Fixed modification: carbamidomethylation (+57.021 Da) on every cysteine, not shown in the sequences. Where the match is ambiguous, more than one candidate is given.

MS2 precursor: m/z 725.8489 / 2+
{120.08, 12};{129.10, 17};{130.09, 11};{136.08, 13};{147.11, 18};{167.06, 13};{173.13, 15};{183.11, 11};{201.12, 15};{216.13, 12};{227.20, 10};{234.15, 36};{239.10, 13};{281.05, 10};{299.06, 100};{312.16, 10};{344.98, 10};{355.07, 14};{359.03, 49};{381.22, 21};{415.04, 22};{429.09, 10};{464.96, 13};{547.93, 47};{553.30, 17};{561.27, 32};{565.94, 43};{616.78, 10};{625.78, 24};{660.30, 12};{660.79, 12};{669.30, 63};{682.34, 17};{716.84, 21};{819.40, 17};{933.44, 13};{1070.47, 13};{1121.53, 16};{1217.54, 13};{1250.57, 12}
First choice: ISESTNHETAFSK
Certainty: 99%
Other possibilities: none
Modified residues: none; Precursor error: +6.7 ppm; Intensity explained: 56%; Backbone bonds with an ion: 10 of 12; Protein: Potassium voltage-gated channel subfamily A member 10 (KCNA10, Q16322); Precursor neutral mass: 1449.683 Da; Order taken from the database: S4-T5, T9-A10
Marked peaks: 669.30 y12++; 234.15 y2; 561.27 y10++; 625.78 y11++; 716.84 precursor-H2O++; 381.22 y3; 147.11 y1; 553.30 y5; 129.10 y1-H2O; 819.40 y7; 682.34 y6; 1121.53 y10; 201.12 b2; 173.13 a2; 933.44 y8; 1217.54 b11; 1070.47 b10; 216.13 y2-H2O; 1250.57 y11; 660.30 y12-H2O++; 120.08 imm(F); 660.79 y12-NH3++; 130.09 y1-NH3; 183.11 b2-H2O; 312.16 b3-H2O; 616.78 y11-H2O++

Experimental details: The specimen is from Homo sapiens. MS/MS fragmentation: HCD.